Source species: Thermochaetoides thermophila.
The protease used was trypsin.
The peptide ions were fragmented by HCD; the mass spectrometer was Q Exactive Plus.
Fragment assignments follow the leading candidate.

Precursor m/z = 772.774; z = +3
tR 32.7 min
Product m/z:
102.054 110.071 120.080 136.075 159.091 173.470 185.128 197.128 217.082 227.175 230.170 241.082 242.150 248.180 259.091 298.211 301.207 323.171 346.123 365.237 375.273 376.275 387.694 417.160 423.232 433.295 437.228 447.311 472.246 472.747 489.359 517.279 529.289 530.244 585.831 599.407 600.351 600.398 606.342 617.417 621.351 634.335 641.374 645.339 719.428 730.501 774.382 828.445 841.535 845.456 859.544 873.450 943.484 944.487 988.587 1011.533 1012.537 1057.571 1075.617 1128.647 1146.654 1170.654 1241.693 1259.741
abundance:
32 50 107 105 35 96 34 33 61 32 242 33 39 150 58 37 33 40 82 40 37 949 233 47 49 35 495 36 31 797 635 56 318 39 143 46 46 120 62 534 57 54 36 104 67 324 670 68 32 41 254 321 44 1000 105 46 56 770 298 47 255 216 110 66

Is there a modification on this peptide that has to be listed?
Yes, it has a TMT 6/10/11-plex tag on the N-terminus and a TMT 6/10/11-plex tag on K17.

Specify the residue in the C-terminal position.
K (lysine).

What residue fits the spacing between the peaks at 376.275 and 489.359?
With a residue mass of 113.084, leucine or isoleucine (L/I) matches the gap of 113.084.

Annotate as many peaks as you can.
102.054  immonium E
185.128  AL internal
217.082  SE internal
227.175  LI internal
230.170  cleaved tag
241.082  EE-18 internal
242.150  LQ internal
259.091  EE internal
298.211  ALI internal
301.207  b1
346.123  SEE internal
376.275  y1
417.160  ASEE internal
489.359  y2
517.279  b3
599.407  y3-18
617.417  y3
645.339  b4
730.501  y4
774.382  b5
841.535  y5-18
845.456  a6
859.544  y5
873.450  b6
944.487  b7
988.587  y6
1057.571  b8
1075.617  y7
1128.647  y8-18
1146.654  y8
1170.654  b9
1241.693  b10
1259.741  y9

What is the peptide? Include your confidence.
(tmt)-ASEQEVALIASEELQIK(tmt)
Est. probability: 99%

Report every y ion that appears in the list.
y1, y2, y3, y4, y5, y6, y7, y8 and y9.

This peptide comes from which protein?
Uncharacterized protein (CTHT_0032160, G0S4Z0, Chaetomium thermophilum), residues 256 to 272.

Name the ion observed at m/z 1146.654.
m/z 1146.654 is labelled y8, which refers to the last 8 residues (ASEELQIK), charge 1+.